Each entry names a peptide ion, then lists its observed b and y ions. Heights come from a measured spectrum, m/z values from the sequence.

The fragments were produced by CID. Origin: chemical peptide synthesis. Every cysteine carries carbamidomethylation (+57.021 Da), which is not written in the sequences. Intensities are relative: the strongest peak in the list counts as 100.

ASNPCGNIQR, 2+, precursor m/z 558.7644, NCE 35
159.076 1 b(2)
175.119 3 y(1)
273.119 6 b(3)
294.167 1 y(5)++
303.178 7 y(2)
370.172 1 b(4)
374.182 3 y(6)++
416.262 5 y(3)
422.708 100 y(7)++
479.730 71 y(8)++
523.246 4 y(9)++
530.203 7 b(5)
530.305 7 y(4)
587.224 16 b(6)
587.326 16 y(5)
701.267 2 b(7)
747.357 7 y(6)
814.351 3 b(8)
844.409 78 y(7)
942.410 4 b(9)
958.452 2 y(8)
1045.484 1 y(9)

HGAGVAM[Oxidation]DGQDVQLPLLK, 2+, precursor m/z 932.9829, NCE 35
260.197 1 y(2)
266.125 1 b(3)
323.146 3 b(4)
373.281 3 y(3)
406.671 1 b(9)++
422.215 19 b(5)
470.334 100 y(4)
470.701 100 b(10)++
493.252 10 b(6)
528.214 5 b(11)++
555.830 1 y(10)++
577.748 5 b(12)++
583.418 21 y(5)
613.343 1 y(11)++
640.287 7 b(7)
641.778 10 b(13)++
698.320 20 b(14)++
711.476 16 y(6)
722.379 4 y(13)++
746.846 7 b(15)++
755.314 46 b(8)
771.913 5 y(14)++
800.424 2 y(15)++
803.388 12 b(16)++
810.545 48 y(7)
812.336 5 b(9)
835.943 14 y(16)++
859.930 12 b(17)++
864.453 27 y(17)++
925.572 11 y(8)
940.394 2 b(10)
1053.630 4 y(9)
1055.421 40 b(11)
1110.652 68 y(10)
1154.490 20 b(12)
1225.679 16 y(11)
1282.548 29 b(13)
1372.714 9 y(12)
1395.632 96 b(14)
1443.751 25 y(13)
1492.685 1 b(15)
1542.820 5 y(14)
1599.841 9 y(15)
1605.769 9 b(16)
1670.878 8 y(16)
1718.853 7 b(17)
1727.900 3 y(17)

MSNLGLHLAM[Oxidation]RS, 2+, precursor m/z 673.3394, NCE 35
219.080 3 b(2)
262.151 5 y(2)
333.123 24 b(3)
365.687 4 y(6)++
409.186 14 y(3)
422.229 3 y(7)++
446.207 10 b(4)
450.740 8 y(8)++
469.250 6 b(9)++
480.223 46 y(4)
503.228 8 b(5)
507.282 16 y(9)++
564.303 42 y(10)++
593.308 52 y(5)
607.819 34 y(11)++
616.312 16 b(6)
620.818 50 b(11)++
730.366 100 y(6)
753.371 35 b(7)
843.451 27 y(7)
866.455 44 b(8)
900.472 97 y(8)
937.492 20 b(9)
1013.556 13 y(9)
1084.528 9 b(10)
1127.599 6 y(10)
1214.631 2 y(11)
1240.629 1 b(11)

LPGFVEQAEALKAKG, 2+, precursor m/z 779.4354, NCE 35
268.166 1 b(3)
275.171 7 y(3)
394.237 1 y(8)++
403.266 13 y(4)
415.234 5 b(4)
458.267 1 y(9)++
514.302 9 b(5)
516.350 8 y(5)
572.322 4 y(11)++
587.388 12 y(6)
642.353 5 b(12)++
643.345 7 b(6)
645.856 6 y(12)++
674.367 35 y(13)++
677.872 38 b(13)++
716.430 16 y(7)
722.893 87 y(14)++
741.919 100 b(14)++
771.404 8 b(7)
787.467 5 y(8)
842.441 5 b(8)
915.526 11 y(9)
971.483 10 b(9)
1042.520 17 b(10)
1044.568 30 y(10)
1143.637 20 y(11)
1155.604 27 b(11)
1283.699 11 b(12)
1290.705 2 y(12)
1347.727 9 y(13)
1354.737 12 b(13)
1444.779 1 y(14)

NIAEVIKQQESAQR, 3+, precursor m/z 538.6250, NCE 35
175.119 1 y(1)
228.134 8 b(2)
231.127 1 y(4)++
295.648 1 y(5)++
299.171 2 b(3)
303.178 1 y(2)
359.678 1 y(6)++
374.215 1 y(3)
423.707 1 y(7)++
428.214 2 b(4)
448.764 1 b(8)++
461.247 6 y(4)
487.754 6 y(8)++
512.793 2 b(9)++
527.282 6 b(5)
544.296 1 y(9)++
577.314 7 b(10)++
590.289 2 y(5)
593.831 5 y(10)++
620.830 1 b(11)++
640.366 2 b(6)
656.349 1 b(12)++
658.352 15 y(11)++
693.870 100 y(12)++
718.348 1 y(6)
720.378 1 b(13)++
750.412 1 y(13)++
768.461 1 b(7)
846.406 1 y(7)
896.520 1 b(8)
974.501 1 y(8)
1024.579 1 b(9)
1087.585 1 y(9)
1153.621 1 b(10)

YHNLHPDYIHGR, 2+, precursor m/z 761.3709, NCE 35
232.140 1 y(2)
301.130 17 b(2)
369.199 4 y(3)
415.172 13 b(3)
429.217 1 y(7)++
439.201 1 b(7)++
482.283 3 y(4)
497.746 4 y(8)++
528.257 13 b(4)
554.288 1 y(9)++
577.275 1 b(9)++
611.310 17 y(10)++
645.347 25 y(5)
665.315 49 b(5)
674.315 1 b(11)++
679.839 8 y(11)++
857.426 100 y(7)
877.395 12 b(7)
994.485 38 y(8)
1040.458 2 b(8)
1107.569 13 y(9)
1153.542 3 b(9)
1221.612 16 y(10)
1290.601 3 b(10)
1347.623 1 b(11)

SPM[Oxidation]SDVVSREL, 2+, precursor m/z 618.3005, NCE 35
185.092 2 b(2)
261.145 2 y(2)
302.177 1 y(5)++
332.127 6 b(3)
417.246 18 y(3)
419.159 7 b(4)
488.232 15 b(9)++
504.278 71 y(4)
526.258 25 y(9)++
534.186 26 b(5)
552.753 100 b(10)++
574.784 43 y(10)++
603.346 59 y(5)
633.255 14 b(6)
702.414 34 y(6)
732.323 23 b(7)
817.441 20 y(7)
819.355 7 b(8)
904.473 41 y(8)
975.456 16 b(9)
1051.509 12 y(9)
1104.499 3 b(10)

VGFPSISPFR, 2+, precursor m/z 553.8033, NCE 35
157.097 1 b(2)
175.119 1 y(1)
304.166 10 b(3)
310.182 1 y(5)++
322.187 1 y(2)
353.698 1 y(6)++
401.218 2 b(4)
402.224 100 y(7)++
419.240 9 y(3)
475.758 33 y(8)++
488.250 5 b(5)
504.269 2 y(9)++
506.272 45 y(4)
601.334 21 b(6)
619.356 13 y(5)
688.366 4 b(7)
706.388 10 y(6)
785.419 1 b(8)
803.441 72 y(7)
932.488 1 b(9)
950.509 1 y(8)
1007.531 3 y(9)